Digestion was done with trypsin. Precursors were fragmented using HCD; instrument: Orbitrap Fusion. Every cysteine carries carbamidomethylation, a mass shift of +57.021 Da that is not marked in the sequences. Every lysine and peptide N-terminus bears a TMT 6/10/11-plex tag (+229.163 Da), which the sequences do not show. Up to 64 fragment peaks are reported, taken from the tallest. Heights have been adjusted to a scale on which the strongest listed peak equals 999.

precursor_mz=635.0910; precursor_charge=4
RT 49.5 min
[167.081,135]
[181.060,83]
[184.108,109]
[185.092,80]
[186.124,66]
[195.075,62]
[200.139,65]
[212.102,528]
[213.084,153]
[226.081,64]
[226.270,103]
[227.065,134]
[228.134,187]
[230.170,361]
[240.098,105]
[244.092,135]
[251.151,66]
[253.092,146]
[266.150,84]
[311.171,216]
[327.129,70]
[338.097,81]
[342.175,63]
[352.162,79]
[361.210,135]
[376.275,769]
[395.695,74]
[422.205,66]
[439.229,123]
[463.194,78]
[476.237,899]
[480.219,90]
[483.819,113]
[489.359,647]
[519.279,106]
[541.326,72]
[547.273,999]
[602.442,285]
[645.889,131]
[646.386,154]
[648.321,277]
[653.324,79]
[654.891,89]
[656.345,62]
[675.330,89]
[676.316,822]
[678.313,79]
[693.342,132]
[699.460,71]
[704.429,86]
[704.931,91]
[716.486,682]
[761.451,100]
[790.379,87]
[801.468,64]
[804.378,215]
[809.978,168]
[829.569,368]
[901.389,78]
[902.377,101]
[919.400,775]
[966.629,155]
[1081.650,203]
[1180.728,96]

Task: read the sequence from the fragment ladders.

The precursor, m/z 635.0910 with charge state 4+, has neutral mass 2536.335 Da.

Reading the y ions from the C-terminus, with water plus a proton (19.018) as the start:
y1 376.275: +357.257 = K(+229.16)
y2 489.359: +113.084 = L/I
y3 602.442: +113.083 = L/I
y4 716.486: +114.044 = N
y5 829.569: +113.083 = L/I
y6 966.629: +137.060 = H
y7 1081.650: +115.021 = D
y8 1180.728: +99.078 = V
Intact peptide (MH+) less the final y ion: 1356.61 = an unresolved gap

b ions in order from the N-terminus, measured from a proton (1.007):
b1 361.210: +360.203 = M with the terminal +229.16
b2 476.237: +115.027 = D
b3 547.273: +71.036 = A
b4 676.316: +129.043 = E
b5 804.378: +128.062 = Q
b6 919.400: +115.022 = D

Joining the ladders at b 919.400 and y 1180.728: 438.22 = an unresolved gap

Putting the steps together: MDAEQD[438.22 Da]VDHLNLLK. This is not a full sequence. Any L could be I.

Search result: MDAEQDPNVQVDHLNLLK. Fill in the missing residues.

438.22 Da is PNVQ, whose residues add up to 438.223.
The peptide's calculated mass is 2536.336 Da.

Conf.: near certain, 99%
Marked peaks:
m/z 547.273: b3+
m/z 476.237: b2+
m/z 676.316: b4+
m/z 919.400: b6+
m/z 376.275: y1+
m/z 716.486: y4+
m/z 489.359: y2+
m/z 212.102: int PN
m/z 829.569: y5+
m/z 230.170: whole tag
m/z 602.442: y3+
m/z 648.321: a4+
m/z 311.171: int PNV
m/z 804.378: b5+
m/z 1081.650: y7+
m/z 228.134: int VQ
m/z 809.978: y12++
m/z 966.629: y6+
m/z 646.386: y9-NH3++
m/z 253.092: int DH
m/z 244.092: int QD
m/z 361.210: b1+
m/z 645.889: y9-H2O++
m/z 439.229: int PNVQ
m/z 483.819: y6++
m/z 184.108: int PN-CO
m/z 519.279: a3+
m/z 902.377: b6-NH3+
m/z 761.451: y11++
m/z 1180.728: y8+
m/z 704.931: y10++ 13C
m/z 480.219: int QVDH
m/z 654.891: y9++
m/z 704.429: y10++
m/z 653.324: int PNVQVD
m/z 352.162: int VDH
m/z 901.389: b6-H2O+
m/z 541.326: y7++
m/z 699.460: y4-NH3+
m/z 327.129: int DPN
m/z 251.151: int HL
m/z 200.139: int VQ-CO
m/z 801.468: y12-NH3++
m/z 342.175: int NVQ